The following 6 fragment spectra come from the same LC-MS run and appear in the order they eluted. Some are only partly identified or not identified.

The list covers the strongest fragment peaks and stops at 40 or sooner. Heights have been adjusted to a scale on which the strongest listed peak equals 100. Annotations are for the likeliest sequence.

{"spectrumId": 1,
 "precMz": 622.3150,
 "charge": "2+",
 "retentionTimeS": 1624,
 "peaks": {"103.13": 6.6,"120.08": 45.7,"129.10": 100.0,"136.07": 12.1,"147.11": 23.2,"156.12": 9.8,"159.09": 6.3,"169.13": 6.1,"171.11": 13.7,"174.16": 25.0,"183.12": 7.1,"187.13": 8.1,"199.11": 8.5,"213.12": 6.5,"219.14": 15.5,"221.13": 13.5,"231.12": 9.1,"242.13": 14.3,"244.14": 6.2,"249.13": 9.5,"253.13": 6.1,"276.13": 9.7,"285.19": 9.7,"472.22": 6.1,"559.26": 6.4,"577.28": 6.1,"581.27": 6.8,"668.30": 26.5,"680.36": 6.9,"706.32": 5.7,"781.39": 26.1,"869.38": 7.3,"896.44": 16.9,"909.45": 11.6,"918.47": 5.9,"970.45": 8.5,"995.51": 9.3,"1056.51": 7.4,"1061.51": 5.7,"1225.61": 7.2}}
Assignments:
680.36  y6
896.44  y8 +N[Deamidated]T
995.51  y9 +V
129.10  y1-H2O
231.12  b2-H2O
221.13  a2
120.08  imm F
136.07  imm Y
Proposed peptide: FTVN[Deamidated]TGIAYEK
Reliability: moderate, 75%

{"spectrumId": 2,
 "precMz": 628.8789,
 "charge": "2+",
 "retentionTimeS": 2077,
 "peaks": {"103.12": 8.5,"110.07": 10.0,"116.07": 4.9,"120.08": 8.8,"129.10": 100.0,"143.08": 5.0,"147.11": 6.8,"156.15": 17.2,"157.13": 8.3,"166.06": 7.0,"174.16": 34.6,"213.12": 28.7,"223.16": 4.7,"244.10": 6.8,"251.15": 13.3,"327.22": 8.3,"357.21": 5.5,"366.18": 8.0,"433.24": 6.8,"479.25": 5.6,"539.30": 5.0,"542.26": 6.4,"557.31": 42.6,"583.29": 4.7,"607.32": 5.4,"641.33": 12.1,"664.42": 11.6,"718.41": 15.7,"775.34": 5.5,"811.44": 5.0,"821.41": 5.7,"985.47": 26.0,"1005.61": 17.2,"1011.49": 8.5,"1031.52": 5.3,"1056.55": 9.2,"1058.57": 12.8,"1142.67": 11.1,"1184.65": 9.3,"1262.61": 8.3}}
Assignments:
147.11  y1 +K
664.42  y6
1005.61  y9 +DIL
1142.67  y10 +H
251.15  b2 +LH
366.18  b3 +D
479.25  b4 +I
129.10  y1-H2O
223.16  a2
110.07  imm H
Proposed peptide: LHDILPHLGIK via the M+1 peak
Reliability: very high, 99%
Theoretical neutral mass: 1254.7448 Da | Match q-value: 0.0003

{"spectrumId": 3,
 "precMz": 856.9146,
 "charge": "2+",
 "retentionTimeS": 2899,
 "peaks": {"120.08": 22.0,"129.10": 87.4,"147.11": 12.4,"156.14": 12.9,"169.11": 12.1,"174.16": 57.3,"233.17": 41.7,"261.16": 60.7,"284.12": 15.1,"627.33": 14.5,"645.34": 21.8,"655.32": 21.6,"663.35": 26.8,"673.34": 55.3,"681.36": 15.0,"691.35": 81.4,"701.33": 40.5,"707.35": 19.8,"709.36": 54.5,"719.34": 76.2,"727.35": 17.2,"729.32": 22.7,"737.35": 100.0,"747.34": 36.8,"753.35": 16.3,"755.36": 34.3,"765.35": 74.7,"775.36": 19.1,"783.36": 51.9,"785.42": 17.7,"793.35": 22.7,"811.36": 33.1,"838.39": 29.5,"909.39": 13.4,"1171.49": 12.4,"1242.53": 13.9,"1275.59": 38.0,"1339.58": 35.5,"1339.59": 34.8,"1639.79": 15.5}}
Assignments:
909.39  y8
1171.49  y10 +DF
1242.53  y11 +A
1339.58  y12 +P
261.16  b2 +IF
129.10  y1-H2O
1275.59  y12-CH4SO
233.17  a2
120.08  imm F
Proposed peptide: IFIPADFADEM[Oxidation]VSNK
Reliability: high, 85%
Theoretical neutral mass: 1711.8127 Da | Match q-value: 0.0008

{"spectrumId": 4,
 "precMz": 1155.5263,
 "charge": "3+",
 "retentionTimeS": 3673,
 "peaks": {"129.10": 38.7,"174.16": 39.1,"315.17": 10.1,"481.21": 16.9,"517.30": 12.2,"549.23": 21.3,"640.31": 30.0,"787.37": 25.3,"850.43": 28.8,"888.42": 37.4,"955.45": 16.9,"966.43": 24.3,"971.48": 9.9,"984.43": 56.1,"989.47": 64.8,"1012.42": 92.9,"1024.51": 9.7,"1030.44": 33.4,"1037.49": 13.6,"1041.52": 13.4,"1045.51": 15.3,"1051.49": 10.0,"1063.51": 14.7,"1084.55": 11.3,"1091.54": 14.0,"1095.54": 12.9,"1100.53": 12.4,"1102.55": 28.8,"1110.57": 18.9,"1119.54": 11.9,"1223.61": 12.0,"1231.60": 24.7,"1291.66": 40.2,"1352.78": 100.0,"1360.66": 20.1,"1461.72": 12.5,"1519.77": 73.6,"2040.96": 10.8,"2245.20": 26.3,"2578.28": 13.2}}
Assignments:
640.31  y6
787.37  y7 +F
989.47  y9 +TT
1102.55  y10 +I
1231.60  y11 +E
1360.66  y12 +E
888.42  b9
966.43  b18++
1084.55  y10-H2O
Proposed peptide: TANSESIANAHSELLDYDATEEITTFGSSFSR via the M+1 peak
Reliability: low, 45%
Next best: TAN[Deamidated]SESIANAHSELLDYDATEEITTFGSSFSR [very low, 20%]; TANSESIAN[Deamidated]AHSELLDYDATEEITTFGSSFSR [very low, 20%]

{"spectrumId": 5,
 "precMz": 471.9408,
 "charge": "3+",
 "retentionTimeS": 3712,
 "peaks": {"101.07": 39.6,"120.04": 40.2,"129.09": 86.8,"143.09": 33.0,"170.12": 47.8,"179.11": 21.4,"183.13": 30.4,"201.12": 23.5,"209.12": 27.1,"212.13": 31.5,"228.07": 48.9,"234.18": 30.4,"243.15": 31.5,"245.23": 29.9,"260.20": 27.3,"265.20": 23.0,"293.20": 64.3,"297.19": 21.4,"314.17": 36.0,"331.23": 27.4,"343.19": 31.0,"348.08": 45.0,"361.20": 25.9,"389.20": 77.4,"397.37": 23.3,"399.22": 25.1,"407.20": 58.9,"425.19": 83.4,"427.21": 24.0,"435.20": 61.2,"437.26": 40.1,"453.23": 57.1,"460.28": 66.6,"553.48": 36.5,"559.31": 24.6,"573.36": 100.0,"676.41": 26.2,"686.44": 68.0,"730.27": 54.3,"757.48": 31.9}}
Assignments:
260.20  y2 +LK
331.23  y3 +A
460.28  y4 +E
573.36  y5 +I
686.44  y6 +L
757.48  y7 +A
101.07  a2
Proposed peptide: GAVIDEAALIEALK via the M+1 peak
Reliability: high, 90%
Theoretical neutral mass: 1411.7922 Da | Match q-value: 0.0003

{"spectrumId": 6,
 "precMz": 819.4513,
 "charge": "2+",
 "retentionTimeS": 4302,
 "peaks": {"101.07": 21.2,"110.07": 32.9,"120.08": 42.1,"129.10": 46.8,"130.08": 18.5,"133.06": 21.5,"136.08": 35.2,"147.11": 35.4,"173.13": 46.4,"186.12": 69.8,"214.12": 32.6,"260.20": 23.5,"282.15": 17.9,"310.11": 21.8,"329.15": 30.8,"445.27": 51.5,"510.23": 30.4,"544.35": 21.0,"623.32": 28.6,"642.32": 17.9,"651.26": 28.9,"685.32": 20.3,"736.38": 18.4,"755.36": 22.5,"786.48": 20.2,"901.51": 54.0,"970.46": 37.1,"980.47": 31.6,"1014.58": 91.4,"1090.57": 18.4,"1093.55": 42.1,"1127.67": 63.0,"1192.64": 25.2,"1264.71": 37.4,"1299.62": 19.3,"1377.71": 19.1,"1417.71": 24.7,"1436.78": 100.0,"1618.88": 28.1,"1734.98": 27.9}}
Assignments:
147.11  y1 +K
260.20  y2 +L
445.27  y4 +GQ
544.35  y5 +V
786.48  y7 +EL
901.51  y8 +D
1014.58  y9 +L
1127.67  y10 +L
1264.71  y11 +H
1436.78  y13 +N[Deamidated]G
510.23  b5
623.32  b6 +L
980.47  b9 +LDE
1093.55  b10 +L
1192.64  b11 +V
1377.71  b13 +GQ
173.13  a2
310.11  int N[Deamidated]GH
101.07  imm Q
110.07  imm H
Proposed peptide: SLN[Deamidated]GHLLDELVGQLK via the M+1 peak
Reliability: high, 90%
Theoretical neutral mass: 1635.8832 Da

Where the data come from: Digest: trypsin.